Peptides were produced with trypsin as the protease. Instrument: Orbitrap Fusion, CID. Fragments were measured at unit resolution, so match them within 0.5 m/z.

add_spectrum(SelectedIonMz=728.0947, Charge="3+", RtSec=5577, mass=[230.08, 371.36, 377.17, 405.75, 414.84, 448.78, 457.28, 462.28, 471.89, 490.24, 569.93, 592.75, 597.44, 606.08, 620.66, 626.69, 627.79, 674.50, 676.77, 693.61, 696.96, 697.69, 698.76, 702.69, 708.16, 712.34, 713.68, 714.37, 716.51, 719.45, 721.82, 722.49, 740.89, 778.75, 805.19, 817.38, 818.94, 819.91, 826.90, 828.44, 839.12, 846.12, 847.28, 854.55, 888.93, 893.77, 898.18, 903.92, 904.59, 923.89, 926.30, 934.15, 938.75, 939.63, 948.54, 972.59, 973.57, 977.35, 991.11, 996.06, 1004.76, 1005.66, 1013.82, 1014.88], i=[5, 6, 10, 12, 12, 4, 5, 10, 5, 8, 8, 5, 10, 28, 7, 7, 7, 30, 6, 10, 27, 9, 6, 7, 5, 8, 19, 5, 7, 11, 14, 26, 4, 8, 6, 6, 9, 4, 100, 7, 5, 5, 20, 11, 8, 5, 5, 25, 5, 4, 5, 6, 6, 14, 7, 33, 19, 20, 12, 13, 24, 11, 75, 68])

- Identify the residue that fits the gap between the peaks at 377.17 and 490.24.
  The gap equals 113.07 and corresponds to leucine or isoleucine (L/I), which has a residue mass of 113.08.

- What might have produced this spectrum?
    [TMT6plex]-FLHNSILRPSLQASTLR, 0.99

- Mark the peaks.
  377.17: b1
414.84: b5^2+ or y11^3+
462.28: a2
490.24: b2
606.08: b8^2+
721.82: y13^2+
778.75: y14^2+
818.94: b12^2+
828.44: b5
847.28: y15^2+
903.92: y16^2+
972.59: y9
973.57: y9 13C
996.06: b16-NH3^2+ or b16-H2O^2+
1004.76: b16^2+

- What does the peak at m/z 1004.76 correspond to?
  For m/z 1004.76, the assignment is b16^2+: the first 16 residues (FLHNSILRPSLQASTL), charge 2+.

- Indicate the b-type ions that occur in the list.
  b1, b2, b5, b8, b12 and b16.